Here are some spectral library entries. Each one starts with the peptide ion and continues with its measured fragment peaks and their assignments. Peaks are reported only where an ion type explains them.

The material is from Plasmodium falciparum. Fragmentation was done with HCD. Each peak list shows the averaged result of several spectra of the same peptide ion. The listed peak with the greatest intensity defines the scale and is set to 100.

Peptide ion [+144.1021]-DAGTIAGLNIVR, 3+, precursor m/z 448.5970
471.235 <100>[b_4-H2O]  501.318 <67>[y_4]  489.246 <67>[b_4]  671.424 <59>[y_6]  175.120 <51>[y_1]
388.198 <36>[b_3]  742.462 <33>[y_7]  260.138 <32>[b_1]  274.189 <26>[y_2]  143.118 <26>[GL-CO internal]
602.331 <23>[b_5]  200.140 <23>[LN-CO internal]  228.136 <22>[LN internal]  387.274 <21>[y_3]  285.157 <19>[GLN internal]
257.162 <18>[y_2-NH3]  461.251 <16>[a_4]  584.320 <16>[b_5-H2O]  484.291 <15>[y_4-NH3]  614.403 <12>[y_5]
730.391 <11>[b_7]  145.109 <11>[cleaved tag]  331.176 <10>[b_2]  158.093 <9>[y_1-NH3]  171.114 <9>[GL internal]
370.247 <8>[y_3-NH3]  574.336 <8>[a_5]  673.368 <7>[b_6]  356.195 <7>[AGLN internal]  654.398 <5>[y_6-NH3]
398.242 <5>[GLNI internal]  185.166 <5>[IV-CO internal]  303.181 <4>[a_2]  242.152 <4>[IAG internal]  101.072 <4>[AG-CO internal]
327.205 <4>[NIV internal]  197.130 <4>[TI-H2O internal]  213.161 <4>[IV internal]  129.067 <3>[AG internal]  725.435 <3>[y_7-NH3]
215.140 <2>[TI internal]  341.221 <2>[LNI internal]  157.109 <2>[y_1-H2O]  360.203 <2>[a_3]  370.188 <2>[b_3-H2O]
Match confidence: near certain

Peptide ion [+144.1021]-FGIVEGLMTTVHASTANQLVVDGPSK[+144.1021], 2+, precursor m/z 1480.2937
532.320 <100>[y_4]  462.282 <41>[b_3]  747.414 <33>[b_6]  860.497 <26>[b_7]  561.351 <25>[b_4]
434.287 <25>[a_3]  647.347 <19>[y_5]  690.393 <19>[b_5]  291.214 <19>[y_1]  475.299 <16>[y_3]
746.415 <16>[y_6]  991.538 <10>[b_8]  832.505 <10>[a_7]  845.484 <9>[y_7]  349.198 <8>[b_2]
145.109 <7>[cleaved tag]  378.246 <5>[y_2]  1092.590 <4>[b_9]
Match confidence: near certain

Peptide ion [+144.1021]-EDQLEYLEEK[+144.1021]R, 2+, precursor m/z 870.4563
389.178 <100>[b_2]  517.236 <96>[b_3]  447.315 <62>[y_2]  759.362 <42>[b_5]  630.320 <39>[b_4]
981.545 <36>[y_6]  274.151 <35>[b_1]  175.118 <34>[y_1]  145.108 <33>[cleaved tag]  1110.588 <30>[y_7]
246.155 <29>[a_1]  576.358 <28>[y_3]  489.241 <22>[a_3]  818.484 <21>[y_5]  602.326 <18>[a_4]
705.399 <18>[y_4]  861.948 <15>[parent-NH3^2]  922.425 <15>[b_6]  667.857 <13>[y_9-NH3^2]  861.448 <11>[parent-H2O^2]
402.246 <8>[EK[+144.1021] internal]  136.075 <7>[imm(Y)]  676.369 <6>[y_9^2]  371.167 <5>[b_2-H2O]  158.092 <5>[y_1-NH3]
Match confidence: near certain

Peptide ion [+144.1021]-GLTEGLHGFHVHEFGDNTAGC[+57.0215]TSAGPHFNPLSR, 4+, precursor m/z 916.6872
472.288 <100>[y_4]  110.071 <87>[imm(H)]  733.400 <85>[y_6]  597.314 <83>[b_10^2]  586.331 <78>[y_5]
1024.533 <64>[y_9]  602.327 <63>[b_5]  715.416 <50>[b_6]  967.513 <47>[y_8]  779.899 <36>[b_13^2]
455.250 <36>[b_8^2]  435.733 <32>[y_7^2]  512.770 <30>[y_9^2]  1182.605 <29>[y_11]  175.119 <29>[y_1]
646.848 <28>[b_11^2]  484.260 <27>[y_8^2]  1095.571 <26>[y_10]  852.473 <25>[b_7]  1056.562 <24>[b_9]
664.655 <24>[b_17^3]  687.417 <24>[a_6]  870.463 <23>[y_7]  909.494 <23>[b_8]  235.119 <23>[PH internal]
912.687 <22>[parent-NH3^4+i]  1193.623 <22>[b_10]  912.436 <20>[parent-NH3^4]  939.458 <20>[b_16^2]  548.289 <20>[y_10^2]
398.252 <20>[b_3-H2O]  267.109 <20>[HE internal]  202.130 <20>[b_1]  1283.651 <19>[y_12]  528.784 <18>[b_9^2]
591.805 <18>[y_11^2]  426.739 <18>[b_7^2]  626.641 <18>[b_16^3]  133.043 <16>[imm(C(cam))]  145.108 <16>[cleaved tag]
287.220 <16>[a_2]  642.329 <15>[y_12^2]  262.151 <15>[y_2]  1053.981 <15>[y_20^2+i]  237.135 <15>[HV internal]
824.475 <15>[a_7]  853.437 <14>[b_14^2]  698.337 <14>[b_18^3]  996.477 <14>[b_17^2]  239.114 <13>[HE-CO internal]
315.215 <13>[b_2]  750.855 <13>[y_14^2]  893.920 <12>[y_17^2]  416.264 <12>[b_3]  1292.689 <11>[b_11]
1037.997 <11>[b_18-H2O^2]  249.098 <11>[HE-H2O internal]  1053.479 <11>[y_20^2]  207.124 <10>[PH-CO internal]  791.355 <10>[y_22^3]
786.373 <10>[y_15^2]  174.135 <10>[a_1]  366.177 <9>[VHE internal]  979.944 <9>[y_19^2]  527.295 <9>[b_4-H2O]
588.305 <9>[b_15^3]  722.346 <8>[y_13^2]
Match confidence: near certain